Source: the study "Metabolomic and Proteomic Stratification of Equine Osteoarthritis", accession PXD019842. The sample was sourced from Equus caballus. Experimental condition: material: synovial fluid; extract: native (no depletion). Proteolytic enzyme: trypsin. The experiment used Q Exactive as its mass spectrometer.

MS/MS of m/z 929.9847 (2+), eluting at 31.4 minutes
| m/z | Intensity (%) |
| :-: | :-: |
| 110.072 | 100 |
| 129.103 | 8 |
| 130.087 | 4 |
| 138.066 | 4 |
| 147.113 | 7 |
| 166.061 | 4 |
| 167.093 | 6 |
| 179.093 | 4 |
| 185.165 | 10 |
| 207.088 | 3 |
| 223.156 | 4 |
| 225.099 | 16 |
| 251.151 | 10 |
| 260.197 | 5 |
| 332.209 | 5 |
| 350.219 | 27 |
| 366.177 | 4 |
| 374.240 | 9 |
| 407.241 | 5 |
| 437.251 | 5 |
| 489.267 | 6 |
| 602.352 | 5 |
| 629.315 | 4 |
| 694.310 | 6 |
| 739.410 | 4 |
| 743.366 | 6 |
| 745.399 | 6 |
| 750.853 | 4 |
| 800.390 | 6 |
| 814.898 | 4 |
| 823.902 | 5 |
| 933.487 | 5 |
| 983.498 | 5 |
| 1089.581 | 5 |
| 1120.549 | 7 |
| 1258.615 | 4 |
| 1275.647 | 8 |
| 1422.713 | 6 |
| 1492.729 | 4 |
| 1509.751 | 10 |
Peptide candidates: {"VLHSFGEGVH[Carbamidomethyl]HLDNLK": "70%"}
Explained peaks:
Imm-H: 110.072
b3: 350.219
HS internal: 225.099
y13: 1509.751
LH internal: 251.151
a2: 185.165
y3: 374.240
y11: 1275.647
y1-H2O: 129.103
y1: 147.113
b10: 1120.549
b13++: 743.366
b14++: 800.390
y12: 1422.713
y4: 489.267
y5: 602.352
b3-H2O: 332.209
y7: 933.487
y2: 260.197
y14++: 823.902
y9: 1089.581
b4: 437.251
LH-CO internal: 223.156
y14-H2O++: 814.898
HLD internal: 366.177
y1-NH3: 130.087
b11++: 629.315
y13-NH3: 1492.729
y6: 739.410
y11-NH3: 1258.615
HS-H2O internal: 207.088